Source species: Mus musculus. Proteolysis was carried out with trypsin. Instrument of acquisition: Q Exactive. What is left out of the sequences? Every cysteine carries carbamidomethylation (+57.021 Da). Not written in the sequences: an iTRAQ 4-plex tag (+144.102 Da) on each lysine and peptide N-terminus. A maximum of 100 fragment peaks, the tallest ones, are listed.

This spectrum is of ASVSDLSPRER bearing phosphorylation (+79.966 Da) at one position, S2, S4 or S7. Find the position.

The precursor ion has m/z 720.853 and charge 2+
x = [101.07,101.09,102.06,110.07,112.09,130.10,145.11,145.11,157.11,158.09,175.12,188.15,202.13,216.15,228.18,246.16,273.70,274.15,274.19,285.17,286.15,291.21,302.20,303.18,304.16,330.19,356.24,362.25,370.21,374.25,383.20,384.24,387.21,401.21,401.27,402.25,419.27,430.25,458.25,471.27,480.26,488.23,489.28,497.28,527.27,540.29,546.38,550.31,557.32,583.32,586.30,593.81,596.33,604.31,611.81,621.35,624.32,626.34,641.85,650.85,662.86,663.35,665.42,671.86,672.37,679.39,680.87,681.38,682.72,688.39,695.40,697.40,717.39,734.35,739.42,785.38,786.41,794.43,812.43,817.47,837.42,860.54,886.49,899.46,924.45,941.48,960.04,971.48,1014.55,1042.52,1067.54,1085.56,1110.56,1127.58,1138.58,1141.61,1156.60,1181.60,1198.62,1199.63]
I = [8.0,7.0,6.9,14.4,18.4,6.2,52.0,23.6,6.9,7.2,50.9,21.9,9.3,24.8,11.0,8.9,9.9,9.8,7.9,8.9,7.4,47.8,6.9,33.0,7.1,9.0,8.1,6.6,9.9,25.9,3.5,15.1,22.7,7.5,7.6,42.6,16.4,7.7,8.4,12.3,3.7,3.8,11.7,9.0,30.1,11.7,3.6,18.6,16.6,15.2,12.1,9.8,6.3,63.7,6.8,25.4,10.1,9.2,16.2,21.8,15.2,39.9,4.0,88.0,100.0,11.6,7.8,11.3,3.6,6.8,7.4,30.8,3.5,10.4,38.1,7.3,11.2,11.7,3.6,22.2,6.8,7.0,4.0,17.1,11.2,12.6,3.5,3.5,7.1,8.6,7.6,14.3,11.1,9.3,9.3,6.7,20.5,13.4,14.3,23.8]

b4 at 489.28, b5 at 604.31 and b6 at 717.39 can be explained by S7 but not by S4. Placement on S7 fits b2 at 303.18, b3 at 402.25 and b5 at 604.31; placement on S2 does not. Site = S7; peptide = ASVSDLS(+79.97)PRER.

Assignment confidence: confident
Fragment annotation:
ion	m/z
imm(E)	102.06
imm(R-NH3)	112.09
tag ion	145.11
y1-H2O	157.11
y1-NH3	158.09
y1	175.12
a1	188.15
b1	216.15
b2-H2O	285.17
y2-H2O	286.15
b2	303.18
y2	304.16
y6-H3PO4 2+	370.21
a3	374.25
int(PRE)	383.20
b3-H2O	384.24
b3	402.25
b4-H2O	471.27
b4	489.28
y4-NH3	540.29
y4	557.32
b5-H2O	586.30
b5	604.31
y5-H3PO4	626.34
prec-H3PO4 2+	671.86
prec-H3PO4 2+ isotope	672.37
b6	717.39
y6-H3PO4	739.42
b7-H3PO4	786.41
y8-H3PO4	941.48
y10-H3PO4	1127.58